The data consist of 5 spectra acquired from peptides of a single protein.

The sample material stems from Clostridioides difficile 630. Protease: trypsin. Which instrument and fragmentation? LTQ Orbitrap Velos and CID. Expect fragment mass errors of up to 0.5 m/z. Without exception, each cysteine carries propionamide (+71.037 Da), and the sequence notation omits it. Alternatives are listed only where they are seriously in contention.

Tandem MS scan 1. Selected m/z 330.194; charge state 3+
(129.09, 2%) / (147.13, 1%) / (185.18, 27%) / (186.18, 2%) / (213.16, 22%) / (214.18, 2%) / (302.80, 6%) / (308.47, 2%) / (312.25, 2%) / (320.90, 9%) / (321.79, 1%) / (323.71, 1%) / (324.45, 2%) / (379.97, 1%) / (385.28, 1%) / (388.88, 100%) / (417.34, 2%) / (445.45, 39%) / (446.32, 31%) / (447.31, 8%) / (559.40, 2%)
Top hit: VIGDVTKEK 0.99
Fragment annotation: 185.18 = a2, 213.16 = b2, 302.80 = y5²⁺, 324.45 = precursor-H2O³⁺, 385.28 = b4, 388.88 = y7²⁺, 445.45 = y8²⁺

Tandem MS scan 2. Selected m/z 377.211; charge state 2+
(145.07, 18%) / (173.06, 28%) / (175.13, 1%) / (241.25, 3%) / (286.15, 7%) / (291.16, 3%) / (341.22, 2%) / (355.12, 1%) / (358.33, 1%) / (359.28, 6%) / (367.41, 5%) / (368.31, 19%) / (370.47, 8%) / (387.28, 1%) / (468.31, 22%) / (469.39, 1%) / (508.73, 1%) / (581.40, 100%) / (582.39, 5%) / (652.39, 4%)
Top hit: TAITYGK 0.99
Fragment annotation: 145.07 = a2, 173.06 = b2, 286.15 = b3, 291.16 = y5²⁺, 359.28 = a4, 367.41 = y3, 368.31 = precursor-H2O²⁺, 387.28 = b4, 468.31 = y4, 469.39 = y4+i, 581.40 = y5, 582.39 = y5+i, 652.39 = y6

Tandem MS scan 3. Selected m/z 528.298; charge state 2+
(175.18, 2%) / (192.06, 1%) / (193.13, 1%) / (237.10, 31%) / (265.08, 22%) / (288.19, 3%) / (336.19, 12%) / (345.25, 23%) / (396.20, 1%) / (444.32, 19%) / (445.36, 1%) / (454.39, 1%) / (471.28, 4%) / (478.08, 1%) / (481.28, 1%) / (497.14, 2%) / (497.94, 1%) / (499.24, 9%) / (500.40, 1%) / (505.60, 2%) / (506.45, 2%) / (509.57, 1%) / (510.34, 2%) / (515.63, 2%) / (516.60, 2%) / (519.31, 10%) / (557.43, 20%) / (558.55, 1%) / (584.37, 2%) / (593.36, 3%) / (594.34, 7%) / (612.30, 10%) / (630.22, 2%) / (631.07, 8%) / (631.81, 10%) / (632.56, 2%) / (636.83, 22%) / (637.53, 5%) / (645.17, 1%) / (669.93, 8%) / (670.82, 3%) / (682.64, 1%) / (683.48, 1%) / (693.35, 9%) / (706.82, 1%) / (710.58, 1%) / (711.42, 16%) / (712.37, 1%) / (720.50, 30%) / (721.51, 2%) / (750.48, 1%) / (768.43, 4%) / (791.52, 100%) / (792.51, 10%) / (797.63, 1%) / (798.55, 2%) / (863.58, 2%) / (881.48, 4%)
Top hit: TYAYLVGLR 0.99
Fragment annotation: 237.10 = a2, 265.08 = b2, 288.19 = y2, 336.19 = b3, 345.25 = y3, 444.32 = y4, 445.36 = y4+i, 471.28 = a4, 499.24 = b4, 500.40 = b4+i, 519.31 = precursor-H2O²⁺, 557.43 = y5, 558.55 = y5+i, 584.37 = a5, 594.34 = b5-H2O, 612.30 = b5, 693.35 = b6-H2O, 711.42 = b6, 712.37 = b6+i, 720.50 = y6, 721.51 = y6+i, 768.43 = b7, 791.52 = y7, 792.51 = y7+i, 881.48 = b8

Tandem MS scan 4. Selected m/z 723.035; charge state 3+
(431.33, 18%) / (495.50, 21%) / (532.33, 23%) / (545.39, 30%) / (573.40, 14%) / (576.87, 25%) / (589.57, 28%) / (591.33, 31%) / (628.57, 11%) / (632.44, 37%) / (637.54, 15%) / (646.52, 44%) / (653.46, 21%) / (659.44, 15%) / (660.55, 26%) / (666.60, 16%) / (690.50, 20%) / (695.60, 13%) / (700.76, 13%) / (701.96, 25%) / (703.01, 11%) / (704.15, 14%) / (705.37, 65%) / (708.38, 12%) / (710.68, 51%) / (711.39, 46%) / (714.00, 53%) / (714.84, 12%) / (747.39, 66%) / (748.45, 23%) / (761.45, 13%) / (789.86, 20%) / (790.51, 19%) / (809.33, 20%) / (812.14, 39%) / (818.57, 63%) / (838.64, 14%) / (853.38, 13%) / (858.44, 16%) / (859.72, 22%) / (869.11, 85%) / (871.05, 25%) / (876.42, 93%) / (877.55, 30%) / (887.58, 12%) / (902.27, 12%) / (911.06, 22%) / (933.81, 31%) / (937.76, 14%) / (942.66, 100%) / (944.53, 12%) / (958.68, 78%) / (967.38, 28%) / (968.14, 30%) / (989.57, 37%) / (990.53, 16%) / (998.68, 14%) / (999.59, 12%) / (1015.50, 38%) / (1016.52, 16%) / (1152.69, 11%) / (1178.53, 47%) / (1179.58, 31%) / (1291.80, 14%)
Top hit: GIIFTGGPNSAYLEDSPTISK 0.99
Fragment annotation: 431.33 = b4, 495.50 = y9²⁺, 532.33 = b5, 545.39 = y5, 576.87 = y10²⁺, 632.44 = y6, 637.54 = b13-H2O²⁺, 646.52 = b13²⁺ or b7, 701.96 = b14-H2O²⁺, 710.68 = b14²⁺, 747.39 = y7, 748.45 = y7+i, 761.45 = y14²⁺, 789.86 = y15²⁺, 812.14 = b16²⁺, 818.57 = y16²⁺, 858.44 = y8-H2O, 869.11 = y17²⁺, 876.42 = y8, 877.55 = y8+i, 911.06 = b18²⁺, 942.66 = y18²⁺, 944.53 = b10, 958.68 = b19-H2O²⁺, 967.38 = b19²⁺, 989.57 = y9, 990.53 = y9+i, 1015.50 = b11, 1016.52 = b11+i, 1152.69 = y10, 1178.53 = b12, 1179.58 = b12+i, 1291.80 = b13

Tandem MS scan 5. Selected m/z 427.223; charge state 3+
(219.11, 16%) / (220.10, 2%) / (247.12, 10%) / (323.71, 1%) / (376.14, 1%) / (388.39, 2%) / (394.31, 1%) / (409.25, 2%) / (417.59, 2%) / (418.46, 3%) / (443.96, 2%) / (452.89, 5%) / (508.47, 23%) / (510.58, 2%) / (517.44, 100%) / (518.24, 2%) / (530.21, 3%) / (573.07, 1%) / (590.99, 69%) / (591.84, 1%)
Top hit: VFEEESNKLGK 0.99
Fragment annotation: 219.11 = a2, 247.12 = b2, 409.25 = b7-H2O²⁺, 418.46 = b7²⁺, 452.89 = y8²⁺, 508.47 = y9-H2O²⁺, 517.44 = y9²⁺, 590.99 = y10²⁺

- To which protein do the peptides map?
  GMP synthase [glutamine-hydrolyzing] (guaA, Q18CT8).

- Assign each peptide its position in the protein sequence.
  GIIFTGGPNSAYLEDSPTISK (49-69), TAITYGK (109-115), VFEEESNKLGK (306-316), VIGDVTKEK (398-406), TYAYLVGLR (451-459).

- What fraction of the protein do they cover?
  57 of 511 residues, which is 11%.